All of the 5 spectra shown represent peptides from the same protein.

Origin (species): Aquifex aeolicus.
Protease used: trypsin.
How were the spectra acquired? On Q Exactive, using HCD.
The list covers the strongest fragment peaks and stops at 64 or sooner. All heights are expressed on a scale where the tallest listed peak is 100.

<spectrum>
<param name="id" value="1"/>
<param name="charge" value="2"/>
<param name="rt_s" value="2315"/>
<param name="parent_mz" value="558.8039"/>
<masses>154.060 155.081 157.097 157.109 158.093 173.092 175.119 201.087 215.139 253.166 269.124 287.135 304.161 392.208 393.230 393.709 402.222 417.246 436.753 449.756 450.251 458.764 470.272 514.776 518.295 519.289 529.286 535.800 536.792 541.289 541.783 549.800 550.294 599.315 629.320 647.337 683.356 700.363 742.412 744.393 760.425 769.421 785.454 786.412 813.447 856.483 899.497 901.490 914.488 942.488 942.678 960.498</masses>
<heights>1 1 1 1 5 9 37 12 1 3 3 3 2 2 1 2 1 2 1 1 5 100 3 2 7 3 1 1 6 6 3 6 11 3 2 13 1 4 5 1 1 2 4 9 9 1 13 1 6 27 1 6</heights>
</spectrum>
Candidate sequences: {"AELRETLER": "99%"}
Peak identities: y(1)-H2O at 157.109; y(1)-NH3 at 158.093; a(2) at 173.092; y(1) at 175.119; b(2) at 201.087; TL internal at 215.139; y(2)-NH3 at 287.135; y(2) at 304.161; y(6)-NH3^2 at 393.709; y(6)^2 at 402.222; y(3) at 417.246; y(7)-H2O^2 at 449.756; y(7)-NH3^2 at 450.251; y(7)^2 at 458.764; b(4) at 470.272; y(8)-NH3^2 at 514.776; y(4) at 518.295; prec-H2O^2 at 549.800; prec-NH3^2 at 550.294; b(5) at 599.315; y(5)-H2O at 629.320; y(5) at 647.337; b(6) at 700.363; a(7) at 785.454; y(6)-NH3 at 786.412; b(7) at 813.447; y(7)-NH3 at 899.497; a(8) at 914.488; b(8) at 942.488

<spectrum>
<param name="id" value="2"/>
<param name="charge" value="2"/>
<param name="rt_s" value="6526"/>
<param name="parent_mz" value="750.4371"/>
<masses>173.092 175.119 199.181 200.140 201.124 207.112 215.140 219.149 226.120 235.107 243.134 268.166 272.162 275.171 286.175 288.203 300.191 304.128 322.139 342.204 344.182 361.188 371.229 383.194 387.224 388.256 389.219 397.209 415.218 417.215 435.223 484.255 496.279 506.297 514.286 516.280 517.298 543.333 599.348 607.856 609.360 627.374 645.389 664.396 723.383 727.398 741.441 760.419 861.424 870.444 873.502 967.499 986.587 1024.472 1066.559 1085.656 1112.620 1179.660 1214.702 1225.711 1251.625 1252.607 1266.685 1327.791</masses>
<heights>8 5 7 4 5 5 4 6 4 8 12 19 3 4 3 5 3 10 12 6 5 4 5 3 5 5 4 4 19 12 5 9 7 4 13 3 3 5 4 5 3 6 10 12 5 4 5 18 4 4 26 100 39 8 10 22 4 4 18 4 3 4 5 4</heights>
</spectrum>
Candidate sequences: {"ATIEVIIDKELQK": "99%"}
Peak identities: b(2) at 173.092; TI internal at 215.140; IE internal at 243.134; b(3)-H2O at 268.166; y(2) at 275.171; b(3) at 286.175; IEV internal at 342.204; TIE internal at 344.182; y(3)-NH3 at 371.229; a(4) at 387.224; y(3) at 388.256; b(4)-H2O at 397.209; b(4) at 415.218; b(5)-H2O at 496.279; b(5) at 514.286; y(4) at 517.298; y(9)^2 at 543.333; y(10)^2 at 607.856; b(6)-H2O at 609.360; b(6) at 627.374; y(5) at 645.389; y(11)^2 at 664.396; y(6) at 760.419; y(7) at 873.502; y(8) at 986.587; y(9) at 1085.656; b(10) at 1112.620; y(10) at 1214.702; b(11) at 1225.711; y(11) at 1327.791

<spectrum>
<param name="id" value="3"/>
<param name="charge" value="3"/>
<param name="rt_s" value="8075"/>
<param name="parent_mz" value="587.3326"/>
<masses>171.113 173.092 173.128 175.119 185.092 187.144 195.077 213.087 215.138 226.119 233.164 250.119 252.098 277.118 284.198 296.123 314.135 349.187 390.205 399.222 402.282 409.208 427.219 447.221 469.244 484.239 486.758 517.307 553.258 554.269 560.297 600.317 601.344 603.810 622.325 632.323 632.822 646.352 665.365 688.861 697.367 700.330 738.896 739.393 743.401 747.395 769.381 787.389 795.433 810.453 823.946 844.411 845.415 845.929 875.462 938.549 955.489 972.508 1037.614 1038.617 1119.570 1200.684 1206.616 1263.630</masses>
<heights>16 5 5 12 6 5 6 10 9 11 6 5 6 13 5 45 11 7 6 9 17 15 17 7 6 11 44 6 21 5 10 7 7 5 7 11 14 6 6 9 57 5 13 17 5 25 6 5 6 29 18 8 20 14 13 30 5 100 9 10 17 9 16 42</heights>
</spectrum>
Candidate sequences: {"LGLFEYVKLPYVYR": "99%"}
Peak identities: b(2) at 171.113; y(1) at 175.119; b(3) at 284.198; y(5)^2 at 349.187; LFE internal at 390.205; GLFE internal at 447.221; y(4) at 600.317; y(10)^2 at 665.365; y(5) at 697.367; y(11)^2 at 738.896; y(11)^2 iso1 at 739.393; y(12)^2 at 795.433; y(6) at 810.453; y(13)^2 at 823.946; y(7) at 938.549; y(8) at 1037.614; y(8) iso1 at 1038.617; y(9) at 1200.684

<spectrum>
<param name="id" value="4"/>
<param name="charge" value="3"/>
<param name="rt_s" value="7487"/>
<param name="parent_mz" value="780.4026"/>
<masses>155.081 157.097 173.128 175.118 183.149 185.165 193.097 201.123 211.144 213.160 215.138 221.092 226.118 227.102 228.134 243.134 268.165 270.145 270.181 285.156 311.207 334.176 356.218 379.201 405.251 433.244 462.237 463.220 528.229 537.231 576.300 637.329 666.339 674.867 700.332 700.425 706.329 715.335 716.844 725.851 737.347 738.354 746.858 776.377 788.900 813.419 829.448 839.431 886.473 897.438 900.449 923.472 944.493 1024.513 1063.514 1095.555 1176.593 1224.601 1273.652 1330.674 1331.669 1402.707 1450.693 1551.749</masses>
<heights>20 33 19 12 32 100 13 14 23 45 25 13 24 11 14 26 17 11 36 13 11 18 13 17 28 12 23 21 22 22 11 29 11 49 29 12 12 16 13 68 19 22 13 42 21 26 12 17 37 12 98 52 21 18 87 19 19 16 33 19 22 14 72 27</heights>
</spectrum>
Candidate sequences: {"LVGYIEITPEEATPHQVWEK": "99%"}
Peak identities: a(2) at 185.165; b(2) at 213.160; ATP internal at 270.145; b(3) at 270.181; GYI internal at 334.176; IEI internal at 356.218; a(4) at 405.251; b(4) at 433.244; y(3) at 462.237; GYIE internal at 463.220; PEEAT internal at 528.229; y(12)-H2O^2 at 716.844; y(12)^2 at 725.851; y(13)^2 at 776.377; y(15)^2 at 897.438; y(7) at 923.472; y(8) at 1024.513; y(9) at 1095.555; y(10) at 1224.601; y(12) at 1450.693; y(13) at 1551.749
Probable co-eluting peptide: GVAGPLYSISAYTMK, 2+, precursor 779.40. Ions: b(2) at 157.097; b(3) at 228.134; b(4) at 285.156; y(3) at 379.201; y(6) at 700.332; y(7) at 813.419; y(8) at 900.449; y(9) at 1063.514; y(10) at 1176.593; y(11) at 1273.652; y(12) at 1330.674

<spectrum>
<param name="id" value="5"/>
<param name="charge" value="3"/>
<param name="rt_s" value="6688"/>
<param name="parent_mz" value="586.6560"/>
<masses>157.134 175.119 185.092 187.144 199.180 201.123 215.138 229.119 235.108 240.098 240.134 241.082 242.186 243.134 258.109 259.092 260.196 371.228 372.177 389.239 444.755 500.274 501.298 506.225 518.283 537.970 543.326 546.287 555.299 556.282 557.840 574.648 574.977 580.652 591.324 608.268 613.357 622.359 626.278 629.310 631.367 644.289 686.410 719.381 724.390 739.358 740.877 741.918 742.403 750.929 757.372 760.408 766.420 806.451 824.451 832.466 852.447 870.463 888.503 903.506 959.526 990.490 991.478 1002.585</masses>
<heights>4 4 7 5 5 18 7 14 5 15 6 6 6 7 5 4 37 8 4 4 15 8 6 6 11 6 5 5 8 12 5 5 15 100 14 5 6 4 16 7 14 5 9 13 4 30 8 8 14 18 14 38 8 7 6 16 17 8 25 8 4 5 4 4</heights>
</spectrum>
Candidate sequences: {"EQEKEIIKELEELK": "99%"}
Peak identities: EI-CO internal at 215.138; b(2)-H2O at 240.098; b(2)-NH3 at 241.082; y(2)-H2O at 242.186; EI internal at 243.134; b(2) at 258.109; EE internal at 259.092; y(2) at 260.196; y(3)-H2O at 371.228; ELE internal at 372.177; y(3) at 389.239; y(7)^2 at 444.755; y(4)-H2O at 500.274; y(8)^2 at 501.298; y(4) at 518.283; b(9)-H2O^2 at 555.299; y(9)^2 at 557.840; prec-H2O^3 at 580.652; y(5)-H2O at 613.357; y(10)^2 at 622.359; b(5)-H2O at 626.278; y(5) at 631.367; b(5) at 644.289; y(11)^2 at 686.410; b(6)-H2O at 739.358; b(12)-H2O^2 at 740.877; y(12)-H2O^2 at 741.918; y(6)-H2O at 742.403; y(12)^2 at 750.929; b(6) at 757.372; y(6) at 760.408; y(13)-NH3^2 at 806.451; b(7)-H2O at 852.447; b(7) at 870.463; y(7) at 888.503

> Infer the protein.
Uncharacterized protein (aq_199, O66578).

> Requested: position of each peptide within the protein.
AELRETLER (2-10), LGLFEYVKLPYVYR (97-110), LVGYIEITPEEATPHQVWEK (264-283), EQEKEIIKELEELK (294-307), ATIEVIIDKELQK (382-394).

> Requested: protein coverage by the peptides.
Of the 407 residues in the protein, the peptides cover 70, or 17%.